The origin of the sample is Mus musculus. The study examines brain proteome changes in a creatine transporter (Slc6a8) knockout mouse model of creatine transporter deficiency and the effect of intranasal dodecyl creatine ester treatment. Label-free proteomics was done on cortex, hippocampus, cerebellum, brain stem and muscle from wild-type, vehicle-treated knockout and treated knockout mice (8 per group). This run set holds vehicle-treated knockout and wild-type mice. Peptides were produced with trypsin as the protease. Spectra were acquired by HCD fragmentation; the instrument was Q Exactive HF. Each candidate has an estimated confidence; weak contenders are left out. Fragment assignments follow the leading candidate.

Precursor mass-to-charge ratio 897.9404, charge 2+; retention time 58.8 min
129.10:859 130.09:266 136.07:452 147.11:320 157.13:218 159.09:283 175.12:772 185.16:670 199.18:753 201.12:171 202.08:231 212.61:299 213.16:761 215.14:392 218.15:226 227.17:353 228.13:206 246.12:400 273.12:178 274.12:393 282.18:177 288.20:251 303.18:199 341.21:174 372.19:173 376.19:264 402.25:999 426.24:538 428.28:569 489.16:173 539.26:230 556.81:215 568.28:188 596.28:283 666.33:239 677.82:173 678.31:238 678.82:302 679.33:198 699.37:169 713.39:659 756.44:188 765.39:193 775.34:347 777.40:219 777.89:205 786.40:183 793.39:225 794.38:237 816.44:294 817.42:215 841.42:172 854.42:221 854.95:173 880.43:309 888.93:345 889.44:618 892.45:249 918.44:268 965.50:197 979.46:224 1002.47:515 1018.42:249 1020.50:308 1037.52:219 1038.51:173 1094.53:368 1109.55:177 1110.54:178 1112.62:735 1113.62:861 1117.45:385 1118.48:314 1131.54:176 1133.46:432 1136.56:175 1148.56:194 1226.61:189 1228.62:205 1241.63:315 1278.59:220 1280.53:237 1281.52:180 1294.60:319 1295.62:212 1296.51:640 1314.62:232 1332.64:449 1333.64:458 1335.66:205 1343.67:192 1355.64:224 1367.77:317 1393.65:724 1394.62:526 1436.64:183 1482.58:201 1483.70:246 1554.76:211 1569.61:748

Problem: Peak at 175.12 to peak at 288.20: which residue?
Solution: Between the peaks lies a gap of 113.08, matching leucine or isoleucine (L/I), for which the residue mass is 113.08.

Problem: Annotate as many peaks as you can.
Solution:
| m/z | ion |
|---|---|
| 175.12 | y1 |
| 288.20 | y2 |
| 402.25 | y3 |
| 816.44 | y6 |
| 1131.54 | y9 |
| 1294.60 | y10 |
| 854.42 | y14 2+ |
| 793.39 | b7 |
| 979.46 | b9 |
| 1278.59 | b11 |
| 1393.65 | b12 |
| 765.39 | a7 |
| 888.93 | p-H2O 2+ |
| 889.44 | p-NH3 2+ |
| 136.07 | immonium Y |
| 159.09 | immonium W |

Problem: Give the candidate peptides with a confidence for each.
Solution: SSGLRYEGEWLDNLR
Match confidence: almost certain, 99%

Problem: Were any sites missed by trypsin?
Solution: 1, C-terminal to R5.

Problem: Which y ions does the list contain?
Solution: y1, y2, y3, y6, y9, y10 and y14.

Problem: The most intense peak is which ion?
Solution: m/z 402.25: y3, the last 3 residues (NLR), charge 1+.

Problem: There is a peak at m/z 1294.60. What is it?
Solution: For m/z 1294.60, the assignment is y10: the last 10 residues (YEGEWLDNLR), charge 1+.